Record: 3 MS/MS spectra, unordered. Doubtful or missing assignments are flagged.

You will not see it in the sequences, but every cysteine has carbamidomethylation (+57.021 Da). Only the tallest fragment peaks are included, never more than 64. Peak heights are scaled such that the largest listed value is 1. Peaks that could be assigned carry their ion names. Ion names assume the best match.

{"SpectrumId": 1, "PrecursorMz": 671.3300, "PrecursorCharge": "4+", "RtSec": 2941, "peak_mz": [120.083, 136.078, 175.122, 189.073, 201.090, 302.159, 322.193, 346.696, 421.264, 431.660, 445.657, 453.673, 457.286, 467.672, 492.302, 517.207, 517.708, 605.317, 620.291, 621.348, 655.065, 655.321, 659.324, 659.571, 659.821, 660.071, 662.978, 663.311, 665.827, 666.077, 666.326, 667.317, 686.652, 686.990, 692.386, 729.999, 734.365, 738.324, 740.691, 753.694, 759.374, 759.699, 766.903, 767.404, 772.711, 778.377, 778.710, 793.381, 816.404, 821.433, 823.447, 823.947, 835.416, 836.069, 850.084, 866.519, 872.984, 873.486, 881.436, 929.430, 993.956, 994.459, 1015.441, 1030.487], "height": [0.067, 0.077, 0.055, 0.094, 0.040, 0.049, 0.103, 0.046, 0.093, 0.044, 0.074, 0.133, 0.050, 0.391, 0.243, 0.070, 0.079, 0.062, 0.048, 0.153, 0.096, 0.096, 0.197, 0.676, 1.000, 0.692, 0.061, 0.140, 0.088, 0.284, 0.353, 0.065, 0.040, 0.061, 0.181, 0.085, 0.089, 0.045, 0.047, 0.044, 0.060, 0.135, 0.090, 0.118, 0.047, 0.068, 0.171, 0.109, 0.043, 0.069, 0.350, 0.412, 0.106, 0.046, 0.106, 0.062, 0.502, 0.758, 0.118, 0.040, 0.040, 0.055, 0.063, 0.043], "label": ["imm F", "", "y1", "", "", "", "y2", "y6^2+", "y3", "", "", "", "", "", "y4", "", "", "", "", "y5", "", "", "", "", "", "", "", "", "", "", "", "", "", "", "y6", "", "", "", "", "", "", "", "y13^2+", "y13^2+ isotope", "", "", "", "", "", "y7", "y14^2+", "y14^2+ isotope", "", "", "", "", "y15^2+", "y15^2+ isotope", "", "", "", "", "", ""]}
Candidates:
* [Acetyl]-M[Oxidation]GITGPEGHVLSRPEELEAEAVFR 0.90
Mass error: -7.8 ppm
Order taken from the database: M1-H9, S12-L17

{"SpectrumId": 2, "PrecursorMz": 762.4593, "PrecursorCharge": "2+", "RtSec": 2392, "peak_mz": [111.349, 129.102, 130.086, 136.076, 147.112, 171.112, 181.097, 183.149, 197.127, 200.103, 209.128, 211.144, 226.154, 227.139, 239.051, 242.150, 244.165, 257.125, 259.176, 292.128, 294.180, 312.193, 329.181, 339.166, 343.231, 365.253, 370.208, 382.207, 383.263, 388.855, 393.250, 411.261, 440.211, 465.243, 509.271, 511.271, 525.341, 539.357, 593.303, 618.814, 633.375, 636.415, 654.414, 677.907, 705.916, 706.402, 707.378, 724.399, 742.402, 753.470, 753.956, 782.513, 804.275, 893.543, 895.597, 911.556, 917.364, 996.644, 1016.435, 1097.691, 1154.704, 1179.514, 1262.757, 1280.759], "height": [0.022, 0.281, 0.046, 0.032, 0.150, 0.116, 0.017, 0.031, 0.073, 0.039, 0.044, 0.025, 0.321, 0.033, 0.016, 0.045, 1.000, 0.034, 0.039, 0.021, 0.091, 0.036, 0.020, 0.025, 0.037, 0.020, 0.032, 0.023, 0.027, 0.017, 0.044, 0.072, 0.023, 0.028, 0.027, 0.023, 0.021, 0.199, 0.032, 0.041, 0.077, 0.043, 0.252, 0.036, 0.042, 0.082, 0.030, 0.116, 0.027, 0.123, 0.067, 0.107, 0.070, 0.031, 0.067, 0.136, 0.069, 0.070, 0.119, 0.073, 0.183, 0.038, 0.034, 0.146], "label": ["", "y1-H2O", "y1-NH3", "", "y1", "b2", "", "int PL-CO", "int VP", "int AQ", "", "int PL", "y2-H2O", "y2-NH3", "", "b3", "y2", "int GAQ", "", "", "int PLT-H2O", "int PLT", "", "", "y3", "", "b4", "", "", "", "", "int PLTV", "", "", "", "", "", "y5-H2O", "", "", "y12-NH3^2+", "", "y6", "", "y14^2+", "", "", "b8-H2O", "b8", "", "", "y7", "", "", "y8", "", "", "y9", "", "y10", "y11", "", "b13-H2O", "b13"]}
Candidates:
* LGAQGTTLKPLTVPK 0.99
Mass error: -2.8 ppm
Order taken from the database: P10-T12

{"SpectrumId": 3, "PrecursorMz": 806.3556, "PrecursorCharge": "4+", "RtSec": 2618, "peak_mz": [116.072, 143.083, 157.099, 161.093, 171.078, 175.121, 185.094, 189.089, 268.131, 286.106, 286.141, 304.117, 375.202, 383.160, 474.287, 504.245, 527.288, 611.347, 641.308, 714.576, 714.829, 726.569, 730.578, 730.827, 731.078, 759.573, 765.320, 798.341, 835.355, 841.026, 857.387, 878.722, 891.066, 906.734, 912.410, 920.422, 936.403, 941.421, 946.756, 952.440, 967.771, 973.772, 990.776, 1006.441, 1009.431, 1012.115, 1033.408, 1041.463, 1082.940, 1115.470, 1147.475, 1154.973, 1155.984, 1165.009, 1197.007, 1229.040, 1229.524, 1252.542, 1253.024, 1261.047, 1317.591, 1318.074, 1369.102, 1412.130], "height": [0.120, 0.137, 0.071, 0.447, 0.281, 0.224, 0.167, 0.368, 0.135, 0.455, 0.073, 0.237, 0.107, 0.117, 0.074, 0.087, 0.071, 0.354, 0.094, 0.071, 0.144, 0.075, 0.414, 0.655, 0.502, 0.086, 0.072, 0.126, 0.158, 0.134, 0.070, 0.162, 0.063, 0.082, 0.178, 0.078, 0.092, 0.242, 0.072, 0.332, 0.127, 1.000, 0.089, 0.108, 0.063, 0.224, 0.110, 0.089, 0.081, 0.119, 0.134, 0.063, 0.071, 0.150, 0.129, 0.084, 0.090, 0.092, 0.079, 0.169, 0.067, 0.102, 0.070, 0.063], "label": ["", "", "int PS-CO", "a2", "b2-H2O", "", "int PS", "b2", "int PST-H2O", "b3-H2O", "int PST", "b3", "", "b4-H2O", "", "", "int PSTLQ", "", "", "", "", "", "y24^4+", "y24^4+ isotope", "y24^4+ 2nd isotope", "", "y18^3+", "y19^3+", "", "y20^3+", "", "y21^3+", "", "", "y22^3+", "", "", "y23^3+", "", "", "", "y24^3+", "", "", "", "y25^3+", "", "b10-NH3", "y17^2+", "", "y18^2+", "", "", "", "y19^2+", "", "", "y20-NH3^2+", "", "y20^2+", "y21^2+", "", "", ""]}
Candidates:
* TSDPSTLQVEMFCQREAERCTGASWQ[Deamidated]F 0.60
* TSDPSTLQVEMFCQ[Deamidated]REAERCTGASWQF 0.30
Localization is not certain.

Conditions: Sample species: Homo sapiens. How were the ions fragmented? By HCD.